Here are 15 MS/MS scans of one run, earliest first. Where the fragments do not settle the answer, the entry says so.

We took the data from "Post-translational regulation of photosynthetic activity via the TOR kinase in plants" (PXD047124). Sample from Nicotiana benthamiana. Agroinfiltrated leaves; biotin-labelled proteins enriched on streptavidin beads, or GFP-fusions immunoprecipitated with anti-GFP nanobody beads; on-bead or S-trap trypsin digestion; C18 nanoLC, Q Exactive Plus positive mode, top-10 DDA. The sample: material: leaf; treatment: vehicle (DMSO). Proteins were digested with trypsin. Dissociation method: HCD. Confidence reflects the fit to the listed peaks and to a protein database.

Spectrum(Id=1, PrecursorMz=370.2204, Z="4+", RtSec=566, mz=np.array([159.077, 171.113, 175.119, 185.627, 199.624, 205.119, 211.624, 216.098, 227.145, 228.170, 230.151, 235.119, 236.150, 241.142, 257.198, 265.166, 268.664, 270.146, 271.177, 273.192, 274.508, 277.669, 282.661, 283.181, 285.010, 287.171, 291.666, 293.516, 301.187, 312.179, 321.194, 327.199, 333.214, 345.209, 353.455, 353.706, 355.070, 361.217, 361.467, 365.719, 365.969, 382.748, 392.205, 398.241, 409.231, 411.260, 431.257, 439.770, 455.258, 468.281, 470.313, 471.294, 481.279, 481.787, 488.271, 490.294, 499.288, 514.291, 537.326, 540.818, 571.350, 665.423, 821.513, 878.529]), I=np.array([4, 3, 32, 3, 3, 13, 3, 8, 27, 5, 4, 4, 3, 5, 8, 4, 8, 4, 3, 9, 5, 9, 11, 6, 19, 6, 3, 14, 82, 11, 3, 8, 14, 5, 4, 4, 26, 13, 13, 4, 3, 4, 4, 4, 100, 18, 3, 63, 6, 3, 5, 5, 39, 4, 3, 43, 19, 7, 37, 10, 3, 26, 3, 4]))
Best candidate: K(me)SAPTTGGVKKPHR
Estimated confidence: probable, 85%
Alternative assignments: something else [outside chance, 15%]
Assignments: 159.077 (internal-SA), 175.119 (y1), 199.624 (b4^2), 205.119 (y3^2), 216.098 (internal-TGG), 228.170 (internal-VK), 230.151 (b2), 235.119 (internal-PH), 241.142 (b5-H2O^2), 257.198 (internal-KK), 270.146 (internal-APT), 273.192 (a3), 274.508 (y7^3), 291.666 (b6-H2O^2), 293.516 (y8^3), 301.187 (b3), 312.179 (y2), 327.199 (y9^3), 333.214 (y5^2), 365.719 (prec-H2O^4), 365.969 (prec-H2O^4 13C), 382.748 (y6^2), 392.205 (y3-NH3), 398.241 (b4), 409.231 (y3), 411.260 (y7^2), 431.257 (y8-NH3^2), 439.770 (y8^2), 471.294 (a5), 481.279 (b5-H2O), 490.294 (y9^2), 499.288 (b5), 537.326 (y4), 540.818 (y10^2), 665.423 (y5), 821.513 (y7), 878.529 (y8)

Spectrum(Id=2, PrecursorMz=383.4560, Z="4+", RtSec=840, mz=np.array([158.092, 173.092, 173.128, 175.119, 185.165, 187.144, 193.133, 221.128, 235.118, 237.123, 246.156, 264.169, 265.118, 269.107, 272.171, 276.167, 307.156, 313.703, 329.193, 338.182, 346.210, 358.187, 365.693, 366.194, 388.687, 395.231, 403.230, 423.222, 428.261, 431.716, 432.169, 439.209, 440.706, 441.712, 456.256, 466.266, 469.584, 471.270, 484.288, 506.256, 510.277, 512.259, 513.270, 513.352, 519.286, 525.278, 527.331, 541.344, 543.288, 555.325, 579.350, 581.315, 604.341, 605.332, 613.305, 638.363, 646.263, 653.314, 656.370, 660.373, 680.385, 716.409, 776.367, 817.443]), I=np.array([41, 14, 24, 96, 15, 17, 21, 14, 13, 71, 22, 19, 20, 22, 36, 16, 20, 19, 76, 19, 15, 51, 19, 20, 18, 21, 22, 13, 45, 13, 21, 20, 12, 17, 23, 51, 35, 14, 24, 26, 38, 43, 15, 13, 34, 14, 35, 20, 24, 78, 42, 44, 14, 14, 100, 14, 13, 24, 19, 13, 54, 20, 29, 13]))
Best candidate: VIRDAVTYTEHAR
Estimated confidence: secure, 99%
Alternative assignments: none
Assignments: 158.092 (y1-NH3), 175.119 (y1), 185.165 (a2), 246.156 (y2), 307.156 (y5^2), 388.687 (y6^2), 439.209 (y7^2), 456.256 (internal-IRDA), 484.288 (b4), 510.277 (b9^2), 512.259 (y4), 527.331 (a5), 555.325 (b5), 613.305 (y5), 776.367 (y6)

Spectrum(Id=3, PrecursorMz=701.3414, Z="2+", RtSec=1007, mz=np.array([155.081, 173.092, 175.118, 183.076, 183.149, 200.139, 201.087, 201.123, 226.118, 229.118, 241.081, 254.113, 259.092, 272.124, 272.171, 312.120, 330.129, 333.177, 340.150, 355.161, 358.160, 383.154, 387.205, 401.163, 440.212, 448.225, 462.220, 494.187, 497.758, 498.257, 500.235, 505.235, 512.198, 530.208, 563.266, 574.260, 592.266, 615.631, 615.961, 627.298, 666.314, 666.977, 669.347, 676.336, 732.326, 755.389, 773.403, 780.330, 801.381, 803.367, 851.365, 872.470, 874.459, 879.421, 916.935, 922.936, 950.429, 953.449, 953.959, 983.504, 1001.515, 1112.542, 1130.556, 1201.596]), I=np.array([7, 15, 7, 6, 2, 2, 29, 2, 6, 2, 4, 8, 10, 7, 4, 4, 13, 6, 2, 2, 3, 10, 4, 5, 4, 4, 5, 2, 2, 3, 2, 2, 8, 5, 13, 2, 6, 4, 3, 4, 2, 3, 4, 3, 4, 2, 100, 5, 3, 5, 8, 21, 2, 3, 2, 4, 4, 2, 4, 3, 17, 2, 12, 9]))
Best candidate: unknown

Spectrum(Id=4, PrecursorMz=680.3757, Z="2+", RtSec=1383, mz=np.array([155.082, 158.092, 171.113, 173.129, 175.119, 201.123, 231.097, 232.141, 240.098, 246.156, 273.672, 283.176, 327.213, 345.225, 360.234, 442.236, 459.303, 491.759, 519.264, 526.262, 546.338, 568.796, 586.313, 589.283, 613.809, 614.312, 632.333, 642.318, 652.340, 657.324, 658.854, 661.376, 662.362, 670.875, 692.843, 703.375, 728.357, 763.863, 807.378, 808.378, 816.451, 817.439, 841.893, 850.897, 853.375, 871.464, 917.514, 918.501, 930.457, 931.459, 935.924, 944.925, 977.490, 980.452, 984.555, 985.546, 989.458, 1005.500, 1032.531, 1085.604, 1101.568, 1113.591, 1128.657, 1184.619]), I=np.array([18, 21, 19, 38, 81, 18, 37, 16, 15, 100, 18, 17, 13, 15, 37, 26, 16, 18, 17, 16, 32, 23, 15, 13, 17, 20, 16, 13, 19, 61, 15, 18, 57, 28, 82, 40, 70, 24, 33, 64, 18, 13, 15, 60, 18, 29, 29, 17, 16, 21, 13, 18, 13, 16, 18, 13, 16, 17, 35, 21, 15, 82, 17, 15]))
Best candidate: GLRDTIASGIEAR picked at isotope +1
Estimated confidence: secure, 99%
Alternative assignments: none
Assignments: 158.092 (y1-NH3), 171.113 (b2), 175.119 (y1), 246.156 (y2), 327.213 (b3), 442.236 (b4), 526.262 (b5-NH3), 586.313 (y11-NH3^2), 632.333 (y6), 670.875 (prec-H2O^2), 703.375 (y7), 816.451 (y8), 871.464 (b9), 917.514 (y9), 984.555 (b10), 1032.531 (y10), 1113.591 (b11), 1184.619 (b12)

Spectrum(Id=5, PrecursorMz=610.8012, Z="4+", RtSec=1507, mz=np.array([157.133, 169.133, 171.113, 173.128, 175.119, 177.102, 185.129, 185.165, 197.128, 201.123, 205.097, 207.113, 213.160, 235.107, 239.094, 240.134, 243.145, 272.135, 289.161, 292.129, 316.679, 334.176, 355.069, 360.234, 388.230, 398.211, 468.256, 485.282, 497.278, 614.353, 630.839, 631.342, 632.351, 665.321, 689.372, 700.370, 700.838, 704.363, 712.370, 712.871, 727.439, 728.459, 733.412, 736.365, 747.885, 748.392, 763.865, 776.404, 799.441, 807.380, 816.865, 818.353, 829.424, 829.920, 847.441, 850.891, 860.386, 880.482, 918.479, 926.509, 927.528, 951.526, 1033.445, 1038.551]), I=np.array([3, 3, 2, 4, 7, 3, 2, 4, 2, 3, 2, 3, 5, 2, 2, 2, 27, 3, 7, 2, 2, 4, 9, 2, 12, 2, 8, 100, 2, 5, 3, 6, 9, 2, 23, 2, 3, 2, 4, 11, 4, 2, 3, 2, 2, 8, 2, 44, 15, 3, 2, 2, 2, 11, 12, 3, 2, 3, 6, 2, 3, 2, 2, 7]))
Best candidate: no reliable match

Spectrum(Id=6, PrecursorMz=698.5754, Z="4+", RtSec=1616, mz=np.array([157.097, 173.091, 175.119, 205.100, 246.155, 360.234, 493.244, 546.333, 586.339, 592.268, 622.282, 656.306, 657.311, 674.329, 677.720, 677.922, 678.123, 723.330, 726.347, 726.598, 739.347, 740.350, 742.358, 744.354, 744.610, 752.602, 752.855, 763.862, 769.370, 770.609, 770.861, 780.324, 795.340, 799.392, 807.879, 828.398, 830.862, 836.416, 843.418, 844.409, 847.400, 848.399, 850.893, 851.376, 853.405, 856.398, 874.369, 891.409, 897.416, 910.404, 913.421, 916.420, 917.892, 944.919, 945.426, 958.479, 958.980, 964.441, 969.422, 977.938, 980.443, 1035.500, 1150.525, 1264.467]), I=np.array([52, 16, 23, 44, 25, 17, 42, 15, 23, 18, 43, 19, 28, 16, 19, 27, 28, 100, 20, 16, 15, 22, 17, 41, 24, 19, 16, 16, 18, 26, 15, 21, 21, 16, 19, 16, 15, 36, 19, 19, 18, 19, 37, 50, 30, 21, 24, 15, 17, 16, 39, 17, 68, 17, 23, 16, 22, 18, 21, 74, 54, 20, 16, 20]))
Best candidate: TMGRPAQTLAATHMEDNELTESMQK picked at isotope +1
Estimated confidence: probable, 90%
Alternative assignments: none
Assignments: 205.100 (a2), 493.244 (y4), 622.282 (y5), 723.330 (y6), 726.347 (y19^3), 742.358 (b7), 836.416 (y7), 843.418 (b8), 847.400 (b16-H2O^2), 853.405 (y23^3), 856.398 (b16^2), 913.421 (b17^2), 917.892 (y16^2), 969.422 (b18-NH3^2), 977.938 (b18^2)

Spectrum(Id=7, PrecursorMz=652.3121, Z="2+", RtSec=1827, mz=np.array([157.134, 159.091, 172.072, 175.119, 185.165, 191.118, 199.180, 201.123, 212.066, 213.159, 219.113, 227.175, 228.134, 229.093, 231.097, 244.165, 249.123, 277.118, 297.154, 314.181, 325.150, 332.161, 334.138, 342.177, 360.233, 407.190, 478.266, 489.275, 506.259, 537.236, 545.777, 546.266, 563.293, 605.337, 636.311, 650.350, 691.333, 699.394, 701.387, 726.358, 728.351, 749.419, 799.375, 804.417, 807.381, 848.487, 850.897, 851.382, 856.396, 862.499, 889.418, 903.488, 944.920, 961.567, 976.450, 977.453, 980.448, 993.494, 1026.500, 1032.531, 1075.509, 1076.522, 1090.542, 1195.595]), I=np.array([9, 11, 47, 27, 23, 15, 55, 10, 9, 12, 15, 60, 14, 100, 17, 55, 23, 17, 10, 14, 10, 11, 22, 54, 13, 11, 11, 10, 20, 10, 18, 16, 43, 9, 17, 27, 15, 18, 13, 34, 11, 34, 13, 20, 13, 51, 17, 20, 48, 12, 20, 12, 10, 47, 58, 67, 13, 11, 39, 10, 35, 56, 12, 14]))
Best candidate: FEGLGYVMSGSR picked at isotope +1
Estimated confidence: probable, 90%
Alternative assignments: none
Assignments: 175.119 (y1), 249.123 (a2), 277.118 (b2), 334.138 (b3), 636.311 (y6), 799.375 (y7), 856.396 (y8), 1026.500 (y10)

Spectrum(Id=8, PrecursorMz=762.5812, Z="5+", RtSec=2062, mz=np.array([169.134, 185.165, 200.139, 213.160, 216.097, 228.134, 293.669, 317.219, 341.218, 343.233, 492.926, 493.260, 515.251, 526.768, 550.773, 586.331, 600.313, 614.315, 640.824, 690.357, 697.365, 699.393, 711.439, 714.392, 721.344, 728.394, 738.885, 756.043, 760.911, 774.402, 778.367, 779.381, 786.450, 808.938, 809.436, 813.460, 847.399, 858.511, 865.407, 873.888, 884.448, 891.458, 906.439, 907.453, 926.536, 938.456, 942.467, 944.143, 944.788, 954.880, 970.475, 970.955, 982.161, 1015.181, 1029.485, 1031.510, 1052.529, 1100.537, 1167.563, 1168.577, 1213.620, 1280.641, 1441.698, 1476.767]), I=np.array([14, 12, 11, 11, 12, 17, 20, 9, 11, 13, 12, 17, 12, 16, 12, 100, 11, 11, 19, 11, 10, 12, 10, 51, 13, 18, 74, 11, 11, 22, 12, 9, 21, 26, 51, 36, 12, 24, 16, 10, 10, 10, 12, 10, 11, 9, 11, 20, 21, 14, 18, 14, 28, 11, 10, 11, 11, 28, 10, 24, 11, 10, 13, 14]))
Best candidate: GASSFTSQVIIMNHPGQIGN(deam)GYAPVLDC(cam)HTSHIAVK picked at isotope +1
Estimated confidence: favoured, 80%
Alternative assignments: GASSFTSQVIIMNHPGQIGNGYAPVLDC(cam)HTSHIAVK picked at isotope +2 [outside chance, 10%]
The extra dalton could be deamidation or an isotope peak.
Assignments, assuming the first: 216.097 (b3), 317.219 (y3), 341.218 (internal-QVI), 492.926 (y13^3), 493.260 (y13^3 13C), 526.768 (y9^2), 640.824 (y11^2), 690.357 (y12^2), 738.885 (y13^2), 774.402 (y14^2), 847.399 (b9-H2O), 865.407 (b9), 884.448 (y16^2), 906.439 (y25^3), 944.143 (y26^3), 970.475 (y18^2), 1052.529 (y9), 1167.563 (y10), 1168.577 (y10 13C), 1280.641 (y11), 1476.767 (y13)

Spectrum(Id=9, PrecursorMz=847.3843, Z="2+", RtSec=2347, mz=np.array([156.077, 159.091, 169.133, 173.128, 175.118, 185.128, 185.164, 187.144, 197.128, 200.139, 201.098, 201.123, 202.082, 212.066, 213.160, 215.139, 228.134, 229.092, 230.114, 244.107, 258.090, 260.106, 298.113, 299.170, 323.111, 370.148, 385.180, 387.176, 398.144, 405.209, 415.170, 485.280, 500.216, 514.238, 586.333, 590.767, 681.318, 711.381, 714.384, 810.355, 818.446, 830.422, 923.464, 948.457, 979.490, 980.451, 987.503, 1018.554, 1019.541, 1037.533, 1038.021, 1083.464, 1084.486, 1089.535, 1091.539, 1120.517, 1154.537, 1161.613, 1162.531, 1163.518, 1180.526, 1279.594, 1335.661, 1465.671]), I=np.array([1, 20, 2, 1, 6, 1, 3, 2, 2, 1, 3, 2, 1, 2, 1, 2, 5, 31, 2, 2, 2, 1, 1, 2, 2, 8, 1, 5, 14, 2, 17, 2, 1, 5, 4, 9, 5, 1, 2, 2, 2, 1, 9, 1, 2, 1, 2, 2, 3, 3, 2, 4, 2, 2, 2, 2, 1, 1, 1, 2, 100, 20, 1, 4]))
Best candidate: (cam)-NGWVPC(cam)LEFETER
Estimated confidence: favoured, 70%
Alternative assignments: something else [outside chance, 30%]
Assignments: 159.091 (imm. W), 169.133 (internal-VP-CO), 175.118 (y1), 197.128 (internal-VP), 201.098 (a2), 212.066 (b2-NH3), 229.092 (b2), 244.107 (internal-GW), 258.090 (internal-PC(cam)), 387.176 (a3), 398.144 (b3-NH3), 405.209 (y3), 415.170 (b3), 500.216 (internal-PC(cam)LE), 514.238 (b4), 590.767 (y9^2), 681.318 (y5), 810.355 (y6), 1083.464 (y8), 1180.526 (y9), 1279.594 (y10), 1465.671 (y11)

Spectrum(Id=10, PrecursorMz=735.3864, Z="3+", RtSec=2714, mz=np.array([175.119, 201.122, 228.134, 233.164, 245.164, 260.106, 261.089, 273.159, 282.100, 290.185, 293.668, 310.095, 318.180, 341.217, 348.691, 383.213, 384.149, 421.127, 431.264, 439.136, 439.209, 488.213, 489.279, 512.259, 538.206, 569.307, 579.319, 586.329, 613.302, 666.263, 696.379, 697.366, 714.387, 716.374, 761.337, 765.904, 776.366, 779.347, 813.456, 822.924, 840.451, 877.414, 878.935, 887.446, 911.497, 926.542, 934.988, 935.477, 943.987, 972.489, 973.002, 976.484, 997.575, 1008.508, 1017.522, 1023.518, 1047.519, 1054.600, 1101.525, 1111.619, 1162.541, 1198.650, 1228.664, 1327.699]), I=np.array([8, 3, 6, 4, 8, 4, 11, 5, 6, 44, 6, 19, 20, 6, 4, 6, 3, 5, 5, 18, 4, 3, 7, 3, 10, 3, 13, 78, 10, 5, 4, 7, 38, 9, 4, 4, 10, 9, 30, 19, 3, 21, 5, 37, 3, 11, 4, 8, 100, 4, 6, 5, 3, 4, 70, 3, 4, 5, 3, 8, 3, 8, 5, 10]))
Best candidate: (cam)-IFLENVIRDAVTYTEHAR
Estimated confidence: probable, 85%
Alternative assignments: something else [outside chance, 15%]
Assignments: 175.119 (y1), 201.122 (internal-VT), 290.185 (a2), 318.180 (b2), 383.213 (y3), 431.264 (b3), 439.209 (y7^2), 512.259 (y4), 579.319 (b9^2), 613.302 (y5), 716.374 (y12^2), 765.904 (y13^2), 776.366 (y6), 822.924 (y14^2), 877.414 (y7), 878.935 (y15-NH3^2), 887.446 (y15^2), 934.988 (y16-H2O^2), 935.477 (y16-NH3^2), 943.987 (y16^2), 976.484 (y8), 1008.508 (y17-H2O^2), 1017.522 (y17^2), 1047.519 (y9), 1162.541 (y10), 1228.664 (b10)

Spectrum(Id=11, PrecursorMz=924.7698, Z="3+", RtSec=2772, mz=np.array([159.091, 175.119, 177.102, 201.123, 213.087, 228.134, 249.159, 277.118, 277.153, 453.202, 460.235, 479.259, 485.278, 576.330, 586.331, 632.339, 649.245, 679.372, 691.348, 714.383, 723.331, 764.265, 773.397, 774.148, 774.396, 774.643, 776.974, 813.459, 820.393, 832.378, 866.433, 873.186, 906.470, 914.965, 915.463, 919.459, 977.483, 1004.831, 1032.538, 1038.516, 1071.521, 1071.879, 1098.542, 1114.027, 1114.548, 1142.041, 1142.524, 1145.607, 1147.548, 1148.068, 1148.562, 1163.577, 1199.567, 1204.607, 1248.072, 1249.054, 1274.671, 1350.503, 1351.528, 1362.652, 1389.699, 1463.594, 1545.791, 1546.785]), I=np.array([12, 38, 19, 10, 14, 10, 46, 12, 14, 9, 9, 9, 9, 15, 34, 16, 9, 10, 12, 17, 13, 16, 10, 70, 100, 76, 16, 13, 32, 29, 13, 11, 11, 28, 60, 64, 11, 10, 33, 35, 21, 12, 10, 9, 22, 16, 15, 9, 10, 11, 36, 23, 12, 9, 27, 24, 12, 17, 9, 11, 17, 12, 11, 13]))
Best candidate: YLPDGSYEDWGVDELIVEDSWKR picked at isotope +1
Estimated confidence: secure, 99%
Alternative assignments: none
Assignments: 159.091 (imm. W), 175.119 (y1), 249.159 (a2), 277.153 (b2), 460.235 (y7^2), 576.330 (y4), 649.245 (internal-PDGSYE), 691.348 (y5), 773.397 (y13^2), 820.393 (y6), 832.378 (y21^3), 866.433 (y14^2), 919.459 (y7), 1032.538 (y8), 1142.041 (y19^2), 1248.072 (y21^2), 1274.671 (y10), 1389.699 (y11), 1545.791 (y13), 1546.785 (y13 13C)

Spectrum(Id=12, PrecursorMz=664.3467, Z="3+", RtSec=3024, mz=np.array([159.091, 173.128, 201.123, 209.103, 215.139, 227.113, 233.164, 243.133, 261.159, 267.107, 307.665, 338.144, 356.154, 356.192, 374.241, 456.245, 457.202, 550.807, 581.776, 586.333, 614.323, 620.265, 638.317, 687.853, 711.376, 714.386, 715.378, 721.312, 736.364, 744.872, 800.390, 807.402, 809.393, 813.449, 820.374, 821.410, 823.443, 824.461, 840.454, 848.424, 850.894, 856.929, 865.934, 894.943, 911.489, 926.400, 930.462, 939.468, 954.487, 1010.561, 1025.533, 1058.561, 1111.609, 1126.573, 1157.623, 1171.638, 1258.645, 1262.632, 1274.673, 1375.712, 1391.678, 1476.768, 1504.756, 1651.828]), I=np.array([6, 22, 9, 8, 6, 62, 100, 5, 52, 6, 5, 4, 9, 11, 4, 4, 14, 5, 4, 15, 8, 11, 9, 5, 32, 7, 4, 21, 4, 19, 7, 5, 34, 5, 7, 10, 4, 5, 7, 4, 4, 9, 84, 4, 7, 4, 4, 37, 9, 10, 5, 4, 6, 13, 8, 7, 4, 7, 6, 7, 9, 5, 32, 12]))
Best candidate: IFLENVIRDAVTYTEHA
Estimated confidence: secure, 99%
Alternative assignments: none
Assignments: 173.128 (internal-VT-CO), 201.123 (internal-VT), 209.103 (y2-H2O), 215.139 (internal-LE-CO), 227.113 (y2), 233.164 (a2), 243.133 (internal-LE), 261.159 (b2), 267.107 (internal-EH), 338.144 (y3-H2O), 356.154 (y3), 374.241 (b3), 456.245 (internal-LENV), 457.202 (y4), 550.807 (b9^2), 581.776 (y10^2), 620.265 (y5), 638.317 (y11^2), 687.853 (y12^2), 721.312 (y6), 736.364 (y13-NH3^2), 744.872 (y13^2), 800.390 (y14-H2O^2), 809.393 (y14^2), 820.374 (y7), 856.929 (y15-H2O^2), 865.934 (y15^2), 930.462 (y16-H2O^2), 939.468 (y16^2), 1171.638 (b10)

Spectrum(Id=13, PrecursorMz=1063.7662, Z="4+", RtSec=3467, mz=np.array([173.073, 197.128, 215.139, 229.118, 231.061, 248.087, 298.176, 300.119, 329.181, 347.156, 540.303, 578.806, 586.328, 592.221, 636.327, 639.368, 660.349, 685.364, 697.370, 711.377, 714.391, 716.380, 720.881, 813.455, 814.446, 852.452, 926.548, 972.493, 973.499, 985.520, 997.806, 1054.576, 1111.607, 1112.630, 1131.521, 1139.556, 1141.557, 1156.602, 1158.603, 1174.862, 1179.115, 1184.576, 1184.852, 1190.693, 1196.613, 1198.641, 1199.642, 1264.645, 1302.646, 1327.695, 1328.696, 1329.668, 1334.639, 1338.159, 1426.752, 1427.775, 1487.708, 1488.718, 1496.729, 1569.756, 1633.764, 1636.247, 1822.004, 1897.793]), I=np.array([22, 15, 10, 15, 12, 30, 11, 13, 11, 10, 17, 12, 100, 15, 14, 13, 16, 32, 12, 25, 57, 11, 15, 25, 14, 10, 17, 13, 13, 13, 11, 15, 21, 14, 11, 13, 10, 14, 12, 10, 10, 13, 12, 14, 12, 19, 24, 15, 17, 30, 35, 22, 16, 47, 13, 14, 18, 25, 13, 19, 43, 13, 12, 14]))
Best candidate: FRQDLPTGGLANVAATFMNLHGYEAPSDYEPSLIEVVDN picked at isotope +1
Estimated confidence: probable, 90%
Alternative assignments: none
Assignments: 231.061 (y2-NH3), 248.087 (y2), 298.176 (internal-PSL), 300.119 (internal-PSD), 329.181 (internal-TGGL), 347.156 (y3), 540.303 (internal-PSLIE), 578.806 (b11^2), 592.221 (internal-PSDYE), 639.368 (internal-PSLIEV), 660.349 (b5), 685.364 (b13^2), 720.881 (b14^2), 972.493 (b9), 973.499 (b9 13C), 985.520 (y9), 1156.602 (b11), 1302.646 (b24^2), 1338.159 (b25^2), 1487.708 (b28^2), 1633.764 (b30^2)

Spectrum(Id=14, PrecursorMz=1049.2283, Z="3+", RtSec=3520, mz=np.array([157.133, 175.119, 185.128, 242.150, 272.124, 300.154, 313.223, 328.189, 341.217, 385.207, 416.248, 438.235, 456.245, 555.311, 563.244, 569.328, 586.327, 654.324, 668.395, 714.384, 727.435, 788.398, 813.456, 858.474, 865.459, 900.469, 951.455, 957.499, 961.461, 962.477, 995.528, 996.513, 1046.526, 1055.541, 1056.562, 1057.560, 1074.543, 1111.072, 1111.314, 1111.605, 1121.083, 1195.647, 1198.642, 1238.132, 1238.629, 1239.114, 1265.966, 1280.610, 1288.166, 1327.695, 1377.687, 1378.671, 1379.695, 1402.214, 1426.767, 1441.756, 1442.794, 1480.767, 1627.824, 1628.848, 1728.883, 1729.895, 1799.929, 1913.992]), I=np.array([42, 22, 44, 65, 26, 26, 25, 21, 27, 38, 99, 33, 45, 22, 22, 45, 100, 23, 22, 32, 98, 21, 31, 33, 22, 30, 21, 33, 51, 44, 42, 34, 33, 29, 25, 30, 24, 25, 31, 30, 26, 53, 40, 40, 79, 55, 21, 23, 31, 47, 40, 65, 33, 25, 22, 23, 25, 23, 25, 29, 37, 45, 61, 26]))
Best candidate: AIGVDLVSFEQAIATADFVSLHMPLTPATK picked at isotope +3
Estimated confidence: secure, 99%
Alternative assignments: none
Assignments: 157.133 (a2), 185.128 (b2), 242.150 (b3), 272.124 (internal-GVD), 313.223 (a4), 341.217 (b4), 385.207 (internal-IGVD), 416.248 (y4), 438.235 (b5-H2O), 456.245 (b5), 569.328 (b6), 668.395 (b7), 727.435 (y7), 858.474 (y8), 900.469 (y17^2), 995.528 (y9), 1056.562 (y20^2), 1121.083 (y21^2), 1195.647 (y11), 1238.132 (y23^2), 1238.629 (y23^2 13C), 1627.824 (y15), 1728.883 (y16), 1729.895 (y16 13C), 1799.929 (y17)

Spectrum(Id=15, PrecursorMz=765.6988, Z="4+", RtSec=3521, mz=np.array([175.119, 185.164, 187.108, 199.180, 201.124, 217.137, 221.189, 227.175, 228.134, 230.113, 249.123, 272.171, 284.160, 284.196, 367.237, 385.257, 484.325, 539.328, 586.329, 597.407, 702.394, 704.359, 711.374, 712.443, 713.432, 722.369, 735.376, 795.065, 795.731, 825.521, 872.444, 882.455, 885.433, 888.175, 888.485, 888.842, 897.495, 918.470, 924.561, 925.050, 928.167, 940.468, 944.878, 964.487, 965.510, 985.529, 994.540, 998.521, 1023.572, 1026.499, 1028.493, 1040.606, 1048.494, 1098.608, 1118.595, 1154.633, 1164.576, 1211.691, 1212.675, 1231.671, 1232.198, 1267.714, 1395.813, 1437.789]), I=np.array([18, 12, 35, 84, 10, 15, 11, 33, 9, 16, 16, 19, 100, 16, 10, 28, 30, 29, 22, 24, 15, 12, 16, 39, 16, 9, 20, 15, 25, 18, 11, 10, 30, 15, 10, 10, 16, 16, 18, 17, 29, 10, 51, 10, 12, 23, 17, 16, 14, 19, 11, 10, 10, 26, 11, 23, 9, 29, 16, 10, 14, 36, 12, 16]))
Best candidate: LIGLVTSREEIPELLKLDDVIDLVIPR picked at isotope +1
Estimated confidence: secure, 99%
Alternative assignments: none
Assignments: 175.119 (y1), 199.180 (a2), 201.124 (internal-VT), 227.175 (b2), 272.171 (y2), 284.196 (b3), 385.257 (y3), 484.325 (y4), 597.407 (b6), 712.443 (y6), 825.521 (y7), 888.175 (y23^3), 924.561 (y16^2), 944.878 (y25^3), 1098.608 (b10), 1154.633 (y10), 1211.691 (b11), 1231.671 (b22^2), 1267.714 (y11), 1395.813 (y12), 1437.789 (b13)